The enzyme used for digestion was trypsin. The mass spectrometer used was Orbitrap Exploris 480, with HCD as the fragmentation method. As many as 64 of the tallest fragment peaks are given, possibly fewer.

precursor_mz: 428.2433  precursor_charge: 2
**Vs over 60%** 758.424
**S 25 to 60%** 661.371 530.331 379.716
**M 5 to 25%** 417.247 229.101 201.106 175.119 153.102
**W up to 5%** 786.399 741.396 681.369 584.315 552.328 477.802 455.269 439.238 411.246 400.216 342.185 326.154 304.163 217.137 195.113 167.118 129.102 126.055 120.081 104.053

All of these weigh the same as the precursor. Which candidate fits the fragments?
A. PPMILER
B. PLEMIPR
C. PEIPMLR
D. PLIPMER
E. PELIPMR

Choose A, PPMILER. The b and y ion matches total 12 for A, 5 for B, 4 for C, 6 for D and 4 for E.

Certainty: 99%
Annotation:
ion	m/z
y1	175.119
y2	304.163
y3	417.247
y4	530.331
y5	661.371
y6	758.424
y6++	379.716
b2	195.113
b3	326.154
b4	439.238
b5	552.328
b6	681.369
y3-NH3	400.216
y6-NH3	741.396
a2	167.118
a4	411.246
int(PM-CO)	201.106
int(PM)	229.101
int(PMI)	342.185
int(PMIL)	455.269
int(PMILE)	584.315
imm(M)	104.053